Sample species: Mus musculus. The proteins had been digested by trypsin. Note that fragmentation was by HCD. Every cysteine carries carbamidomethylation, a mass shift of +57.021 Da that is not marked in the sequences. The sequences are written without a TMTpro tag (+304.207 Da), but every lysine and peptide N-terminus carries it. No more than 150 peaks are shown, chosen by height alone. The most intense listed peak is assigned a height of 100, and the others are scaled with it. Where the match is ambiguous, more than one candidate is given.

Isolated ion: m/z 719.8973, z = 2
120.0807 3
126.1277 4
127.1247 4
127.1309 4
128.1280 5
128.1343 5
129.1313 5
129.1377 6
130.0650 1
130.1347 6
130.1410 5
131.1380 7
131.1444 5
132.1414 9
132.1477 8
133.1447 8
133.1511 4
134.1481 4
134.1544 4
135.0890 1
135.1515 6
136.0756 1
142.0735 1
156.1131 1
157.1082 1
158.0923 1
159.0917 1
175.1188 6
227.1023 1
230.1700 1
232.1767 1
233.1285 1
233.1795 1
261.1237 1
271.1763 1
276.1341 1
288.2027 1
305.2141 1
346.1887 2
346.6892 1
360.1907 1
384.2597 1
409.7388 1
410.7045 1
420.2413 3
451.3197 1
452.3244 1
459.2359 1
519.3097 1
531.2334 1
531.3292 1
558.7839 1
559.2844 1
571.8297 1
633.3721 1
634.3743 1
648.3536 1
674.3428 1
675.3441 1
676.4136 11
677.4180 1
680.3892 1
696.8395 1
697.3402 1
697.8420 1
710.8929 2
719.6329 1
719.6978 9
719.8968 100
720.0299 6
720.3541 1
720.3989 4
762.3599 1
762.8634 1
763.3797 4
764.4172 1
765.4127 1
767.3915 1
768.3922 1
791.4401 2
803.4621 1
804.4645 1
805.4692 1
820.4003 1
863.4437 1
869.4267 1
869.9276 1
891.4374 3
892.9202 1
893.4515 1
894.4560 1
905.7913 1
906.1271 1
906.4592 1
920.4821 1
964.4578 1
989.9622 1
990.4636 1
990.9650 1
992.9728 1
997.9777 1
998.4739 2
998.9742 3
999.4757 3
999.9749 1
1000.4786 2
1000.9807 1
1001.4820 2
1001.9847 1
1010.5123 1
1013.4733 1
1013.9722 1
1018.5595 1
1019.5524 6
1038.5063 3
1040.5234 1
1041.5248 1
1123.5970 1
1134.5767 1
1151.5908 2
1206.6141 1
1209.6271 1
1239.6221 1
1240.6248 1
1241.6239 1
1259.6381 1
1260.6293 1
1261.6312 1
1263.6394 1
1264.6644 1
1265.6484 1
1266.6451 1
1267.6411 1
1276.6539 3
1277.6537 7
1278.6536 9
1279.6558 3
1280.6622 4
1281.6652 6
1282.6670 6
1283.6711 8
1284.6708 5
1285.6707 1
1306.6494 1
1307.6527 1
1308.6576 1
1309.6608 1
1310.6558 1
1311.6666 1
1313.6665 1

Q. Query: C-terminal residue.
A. R (arginine).

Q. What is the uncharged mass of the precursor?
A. Mass (neutral) 1437.780 Da, computed as (m/z − 1.00728) × 2.

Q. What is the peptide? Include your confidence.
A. DVEDGAFLLR, probability 0.99

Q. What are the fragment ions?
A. Imm-F (120.0807); tag reporter (126.1277); tag reporter (127.1247); tag reporter (127.1309); tag reporter (128.1280); tag reporter (128.1343); tag reporter (129.1313); tag reporter (129.1377); tag reporter (130.1347); tag reporter (130.1410); tag reporter (131.1380); tag reporter (131.1444); tag reporter (132.1414); tag reporter (132.1477); tag reporter (133.1447); tag reporter (133.1511); tag reporter (134.1481); tag reporter (134.1544); tag reporter (135.1515); y1-H2O (157.1082); y1-NH3 (158.0923); y1 (175.1188); y2-NH3 (271.1763); GAF internal (276.1341); y2 (288.2027); cleaved tag (305.2141); y3-NH3 (384.2597); b1 (420.2413); b2 (519.3097); y4-NH3 (531.3292); b3 (648.3536); y6 (676.4136); y6 M+1 (677.4180); prec-H2O^2 (710.8929); prec^2 (719.8968); prec^2 M+1 (720.3989); b4 (763.3797); y7 (791.4401); b5 (820.4003); a6 (863.4437); b6 (891.4374); y8 (920.4821); a7 (1010.5123); y9 (1019.5524); b7 (1038.5063); a8 (1123.5970); b8 (1151.5908); b9 (1264.6644)
Looks chimeric with: DRDPEAQFEMPYVVR (3+), giving y5 (633.3721); y6 (764.4172); y7 (893.4515); y8 (1040.5234); y10 (1239.6221)